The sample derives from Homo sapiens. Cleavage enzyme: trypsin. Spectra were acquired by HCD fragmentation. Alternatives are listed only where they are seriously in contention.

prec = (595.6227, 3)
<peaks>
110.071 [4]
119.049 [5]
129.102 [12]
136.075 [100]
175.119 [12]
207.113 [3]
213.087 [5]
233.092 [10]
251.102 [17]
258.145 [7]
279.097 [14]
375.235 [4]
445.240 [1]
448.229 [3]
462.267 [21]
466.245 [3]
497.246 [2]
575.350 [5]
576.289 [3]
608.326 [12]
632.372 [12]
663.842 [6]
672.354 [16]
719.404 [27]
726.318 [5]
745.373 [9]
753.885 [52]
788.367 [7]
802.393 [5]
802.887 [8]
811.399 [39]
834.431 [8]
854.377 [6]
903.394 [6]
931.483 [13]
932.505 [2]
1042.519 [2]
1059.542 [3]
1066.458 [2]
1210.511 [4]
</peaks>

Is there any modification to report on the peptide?
Negative.

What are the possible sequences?
YDYQRQPDSGISSIR 0.99

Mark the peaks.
{"immonium Y": 136.075, "y1": 175.119, "internal PD": 213.087, "a2": 251.102, "internal SGI": 258.145, "b2": 279.097, "y3": 375.235, "y4-NH3": 445.240, "internal YQR": 448.229, "y4": 462.267, "y9 2+": 466.245, "internal RQPD": 497.246, "y5": 575.350, "internal YQRQ": 576.289, "y11 2+": 608.326, "y6": 632.372, "y12-NH3 2+": 663.842, "y12 2+": 672.354, "y7": 719.404, "b5": 726.318, "y13-NH3 2+": 745.373, "y13 2+": 753.885, "y14-H2O 2+": 802.393, "y14-NH3 2+": 802.887, "y14 2+": 811.399, "y8": 834.431, "b6": 854.377, "y9": 931.483, "y10-NH3": 1042.519, "y10": 1059.542, "b8": 1066.458, "b10": 1210.511}

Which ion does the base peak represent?
m/z 136.075 = immonium Y; the immonium ion of tyrosine.

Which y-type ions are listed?
y1, y3, y4, y5, y6, y7, y8, y9, y10, y11, y12, y13 and y14.

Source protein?
Dolichyl-diphosphooligosaccharide--protein glycosyltransferase subunit 1 (RPN1, P04843), residues 264 to 278.

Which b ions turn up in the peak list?
b2, b5, b6, b8 and b10.